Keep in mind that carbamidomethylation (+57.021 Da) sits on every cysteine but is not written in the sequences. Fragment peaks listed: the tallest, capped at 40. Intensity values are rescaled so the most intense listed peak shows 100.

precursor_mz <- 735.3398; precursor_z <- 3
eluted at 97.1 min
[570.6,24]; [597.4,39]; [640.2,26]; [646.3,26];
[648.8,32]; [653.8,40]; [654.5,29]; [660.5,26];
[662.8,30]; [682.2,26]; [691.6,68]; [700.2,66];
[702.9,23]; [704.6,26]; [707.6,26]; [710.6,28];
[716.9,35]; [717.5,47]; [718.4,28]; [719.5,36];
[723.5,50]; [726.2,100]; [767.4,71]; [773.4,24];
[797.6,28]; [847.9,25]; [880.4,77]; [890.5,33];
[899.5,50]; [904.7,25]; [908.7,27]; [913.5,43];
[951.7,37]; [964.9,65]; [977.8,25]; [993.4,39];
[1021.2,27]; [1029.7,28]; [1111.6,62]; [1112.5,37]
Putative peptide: YYHNNLTGTFILCEAMEK (0.99)
Formula: C98H146N24O30S2; Share of listed intensity explained: 33%; Cleavages seen: 8 of 17; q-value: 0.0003; Protein: UDP-glucose 4-epimerase (galE, P55180); Position in protein: 96-113; Taxon: Bacillus subtilis
Assignments:
* 662.8 = b11²⁺
* 700.2 = y12²⁺
* 710.6 = b12-H2O²⁺
* 719.5 = b12²⁺
* 767.4 = y6
* 880.4 = y7
* 899.5 = b15²⁺
* 964.9 = b16²⁺
* 993.4 = y8
* 1021.2 = y17²⁺
* 1029.7 = b17²⁺

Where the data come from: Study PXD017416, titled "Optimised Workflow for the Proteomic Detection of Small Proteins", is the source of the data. The material is from Bacillus subtilis subsp. subtilis str. 168. The protease here was trypsin. Fragmentation: CID. Fragment m/z values are accurate only to about 0.5.